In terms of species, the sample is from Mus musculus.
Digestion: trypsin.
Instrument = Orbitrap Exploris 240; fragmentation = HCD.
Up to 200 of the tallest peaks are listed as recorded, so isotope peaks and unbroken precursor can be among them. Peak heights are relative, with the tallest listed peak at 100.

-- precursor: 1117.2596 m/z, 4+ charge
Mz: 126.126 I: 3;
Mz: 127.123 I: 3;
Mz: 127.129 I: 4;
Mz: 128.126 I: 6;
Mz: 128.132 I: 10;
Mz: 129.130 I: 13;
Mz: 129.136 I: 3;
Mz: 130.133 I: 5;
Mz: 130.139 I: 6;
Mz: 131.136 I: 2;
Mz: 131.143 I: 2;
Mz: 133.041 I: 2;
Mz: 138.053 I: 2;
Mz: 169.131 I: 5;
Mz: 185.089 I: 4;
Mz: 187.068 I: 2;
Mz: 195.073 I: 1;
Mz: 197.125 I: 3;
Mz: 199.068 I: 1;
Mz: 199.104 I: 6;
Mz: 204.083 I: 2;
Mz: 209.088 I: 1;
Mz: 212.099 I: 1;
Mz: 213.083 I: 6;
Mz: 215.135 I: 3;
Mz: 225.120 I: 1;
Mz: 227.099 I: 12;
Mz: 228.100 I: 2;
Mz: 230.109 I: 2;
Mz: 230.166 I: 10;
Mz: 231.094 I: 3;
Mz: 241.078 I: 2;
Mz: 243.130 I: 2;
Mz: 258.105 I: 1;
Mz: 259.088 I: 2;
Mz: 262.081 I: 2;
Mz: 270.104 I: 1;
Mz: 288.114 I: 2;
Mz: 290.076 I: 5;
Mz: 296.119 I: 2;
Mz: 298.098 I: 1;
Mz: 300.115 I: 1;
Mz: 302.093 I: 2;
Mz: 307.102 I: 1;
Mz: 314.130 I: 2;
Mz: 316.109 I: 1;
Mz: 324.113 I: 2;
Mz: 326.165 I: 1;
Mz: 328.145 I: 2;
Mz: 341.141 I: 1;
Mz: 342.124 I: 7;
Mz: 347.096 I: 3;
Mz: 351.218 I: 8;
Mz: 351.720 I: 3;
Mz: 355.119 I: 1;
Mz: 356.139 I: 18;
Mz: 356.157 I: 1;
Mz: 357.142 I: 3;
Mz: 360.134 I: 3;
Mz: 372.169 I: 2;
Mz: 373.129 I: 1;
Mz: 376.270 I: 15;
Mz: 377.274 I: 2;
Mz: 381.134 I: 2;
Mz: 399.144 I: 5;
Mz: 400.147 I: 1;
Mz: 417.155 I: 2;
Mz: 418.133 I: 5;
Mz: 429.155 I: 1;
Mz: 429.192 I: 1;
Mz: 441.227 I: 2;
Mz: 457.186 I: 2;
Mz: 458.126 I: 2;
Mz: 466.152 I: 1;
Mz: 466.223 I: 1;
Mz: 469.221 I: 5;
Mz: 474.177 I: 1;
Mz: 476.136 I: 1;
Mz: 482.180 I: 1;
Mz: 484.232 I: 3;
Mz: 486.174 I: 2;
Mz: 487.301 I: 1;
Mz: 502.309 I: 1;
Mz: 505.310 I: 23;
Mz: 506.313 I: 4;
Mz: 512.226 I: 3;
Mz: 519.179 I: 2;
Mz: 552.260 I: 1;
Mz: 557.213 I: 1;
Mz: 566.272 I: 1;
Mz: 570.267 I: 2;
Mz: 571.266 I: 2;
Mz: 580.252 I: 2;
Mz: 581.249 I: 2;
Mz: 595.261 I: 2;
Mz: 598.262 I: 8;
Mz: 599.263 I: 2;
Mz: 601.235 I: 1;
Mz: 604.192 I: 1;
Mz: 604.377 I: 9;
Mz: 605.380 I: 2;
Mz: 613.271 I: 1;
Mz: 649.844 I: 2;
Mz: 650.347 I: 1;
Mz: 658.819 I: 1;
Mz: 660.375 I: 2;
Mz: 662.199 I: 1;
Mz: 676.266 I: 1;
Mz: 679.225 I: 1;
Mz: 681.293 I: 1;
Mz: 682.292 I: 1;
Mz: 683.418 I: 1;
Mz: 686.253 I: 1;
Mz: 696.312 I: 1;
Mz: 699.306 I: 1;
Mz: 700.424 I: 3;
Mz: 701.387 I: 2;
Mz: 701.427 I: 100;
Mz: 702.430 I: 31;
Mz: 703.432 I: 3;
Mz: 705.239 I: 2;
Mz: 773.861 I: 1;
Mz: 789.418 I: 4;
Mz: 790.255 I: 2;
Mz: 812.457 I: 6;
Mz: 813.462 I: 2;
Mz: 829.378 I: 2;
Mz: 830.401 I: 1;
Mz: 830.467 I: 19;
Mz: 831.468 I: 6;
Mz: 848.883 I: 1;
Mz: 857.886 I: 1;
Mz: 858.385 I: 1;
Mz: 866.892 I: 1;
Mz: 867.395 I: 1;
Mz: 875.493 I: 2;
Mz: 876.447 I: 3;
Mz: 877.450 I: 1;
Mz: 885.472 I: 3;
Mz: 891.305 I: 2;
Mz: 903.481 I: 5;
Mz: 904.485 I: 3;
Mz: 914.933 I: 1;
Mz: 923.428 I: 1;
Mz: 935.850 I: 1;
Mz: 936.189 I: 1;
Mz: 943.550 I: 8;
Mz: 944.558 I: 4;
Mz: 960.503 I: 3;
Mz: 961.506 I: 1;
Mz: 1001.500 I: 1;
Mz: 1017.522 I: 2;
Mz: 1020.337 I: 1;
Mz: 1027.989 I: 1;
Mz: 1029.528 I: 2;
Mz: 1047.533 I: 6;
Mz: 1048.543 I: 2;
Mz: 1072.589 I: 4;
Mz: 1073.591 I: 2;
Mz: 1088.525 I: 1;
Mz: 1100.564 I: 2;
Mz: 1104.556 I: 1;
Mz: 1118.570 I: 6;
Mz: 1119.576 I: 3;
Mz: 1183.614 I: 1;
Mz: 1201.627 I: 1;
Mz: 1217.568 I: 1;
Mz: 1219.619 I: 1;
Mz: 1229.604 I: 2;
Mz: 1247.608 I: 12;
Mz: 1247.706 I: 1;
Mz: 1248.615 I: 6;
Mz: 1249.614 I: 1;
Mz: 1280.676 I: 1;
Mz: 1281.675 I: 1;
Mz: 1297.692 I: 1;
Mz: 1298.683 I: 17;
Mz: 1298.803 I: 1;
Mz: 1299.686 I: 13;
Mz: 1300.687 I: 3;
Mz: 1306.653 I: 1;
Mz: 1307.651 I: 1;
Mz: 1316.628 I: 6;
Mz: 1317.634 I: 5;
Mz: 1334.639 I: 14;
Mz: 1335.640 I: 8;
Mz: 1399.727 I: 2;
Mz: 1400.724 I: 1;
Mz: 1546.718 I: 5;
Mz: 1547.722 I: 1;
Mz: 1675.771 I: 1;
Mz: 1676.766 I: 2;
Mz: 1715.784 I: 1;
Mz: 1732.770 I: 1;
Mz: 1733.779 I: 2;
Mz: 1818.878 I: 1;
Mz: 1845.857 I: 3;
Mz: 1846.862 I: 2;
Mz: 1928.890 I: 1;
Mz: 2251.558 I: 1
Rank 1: ETEVSK[TMT6plex]GSAESPDEGITTTEGEGEC[Carbamidomethyl]EQTPEELEPVEK[TMT6plex] (0.99)
Precursor error: -14.6 ppm
Protein match: Microtubule-associated protein 1B (Map1b, P14873)
Position in protein: 878-914
Organism: Mus musculus
Measured neutral mass: 4465.009 Da
Residues the ladder does not order: E1-T2, V4-K6, A9-E10, P12-D13, E14-G15, T17-Q27
Assignments:
- y1, 376.27
- y2, 505.31
- y3, 604.38
- y4, 701.43
- y4^2, 351.22
- y5, 830.47
- y6, 943.55
- y7, 1072.59
- y8, 1201.63
- y9, 1298.68
- y9^2, 649.84
- y10, 1399.73
- b2, 231.09
- b3, 360.13
- b6, 903.48
- b7, 960.50
- b8, 1047.53
- b10, 1247.61
- b11, 1334.64
- b13, 1546.72
- b13^2, 773.86
- b15, 1732.77
- b15^2, 866.89
- b16, 1845.86
- b16^2, 923.43
- y2-H2O, 487.30
- y4-H2O, 683.42
- y5-H2O, 812.46
- y8-H2O, 1183.61
- y9-H2O, 1280.68
- b2-H2O, 213.08
- b3-H2O, 342.12
- b6-H2O, 885.47
- b8-H2O, 1029.53
- b9-H2O, 1100.56
- b10-H2O, 1229.60
- b11-H2O, 1316.63
- b11-H2O^2, 658.82
- b14-H2O^2, 829.38
- b15-H2O^2, 857.89
- b17-H2O, 1928.89
- a6, 875.49
- a10, 1219.62
- a11, 1306.65
- int. PV-CO, 169.13
- int. SP, 185.09
- int. EG, 187.07
- int. PV, 197.13
- int. TP, 199.10
- int. PE-H2O, 209.09
- int. QT-H2O, 212.10
- int. IT, 215.14
- int. EL-H2O, 225.12
- int. PE, 227.10
- int. QT, 230.11
- int. EE-H2O, 241.08
- int. EL, 243.13
- int. EQ, 258.11
- int. EE, 259.09
- int. EC[Carbamidomethyl]-CO, 262.08
- int. SAE-H2O, 270.10
- int. SAE, 288.11
- int. EC[Carbamidomethyl], 290.08
- int. ESP-H2O, 296.12
- int. EGE-H2O, 298.10
- int. SPD, 300.12
- int. DEG, 302.09
- int. ESP, 314.13
- int. EGE, 316.11
- int. EPV, 326.17
- int. TPE, 328.15
- int. GEC[Carbamidomethyl], 347.10
- int. PEE, 356.14
- int. EEL, 372.17
- int. EGEG, 373.13
- int. PDEG, 399.14
- int. TEGE, 417.16
- int. C[Carbamidomethyl]EQ, 418.13
- int. ESPD, 429.16
- int. TPEE, 457.19
- int. PEEL, 469.22
- int. EGEC[Carbamidomethyl], 476.14
- int. SK[TMT6plex]G, 502.31
- int. PDEGI, 512.23
- int. C[Carbamidomethyl]EQT, 519.18
- int. PEELE, 598.26
- int. PDEGIT, 613.27
- Imm-C(cam), 133.04
- cleaved tag, 230.17
- tag reporter, 126.13
- tag reporter, 127.12
- tag reporter, 127.13
- tag reporter, 128.13
- tag reporter, 128.13
- tag reporter, 129.13
- tag reporter, 129.14
- tag reporter, 130.13
- tag reporter, 130.14
- tag reporter, 131.14
- tag reporter, 131.14
- int. PE isotope, 228.10
- y4^2 isotope, 351.72
- int. PEE isotope, 357.14
- y1 isotope, 377.27
- int. PDEG isotope, 400.15
- y2 isotope, 506.31
- int. PEELE isotope, 599.26
- y3 isotope, 605.38
- y9^2 isotope, 650.35
- y4 isotope, 702.43
- y4 2nd isotope, 703.43
- y5-H2O isotope, 813.46
- y5 isotope, 831.47
- b15-H2O^2 isotope, 858.39
- b15^2 isotope, 867.40
- b6 isotope, 904.49
- y6 isotope, 944.56
- b7 isotope, 961.51
- b8 isotope, 1048.54
- y7 isotope, 1073.59
- b10 isotope, 1248.62
- b10 2nd isotope, 1249.61
- y9-H2O isotope, 1281.68
- y9 isotope, 1299.69
- y9 2nd isotope, 1300.69
- a11 isotope, 1307.65
- b11-H2O isotope, 1317.63
- b11 isotope, 1335.64
- y10 isotope, 1400.72
- b13 isotope, 1547.72
- b15 isotope, 1733.78
- b16 isotope, 1846.86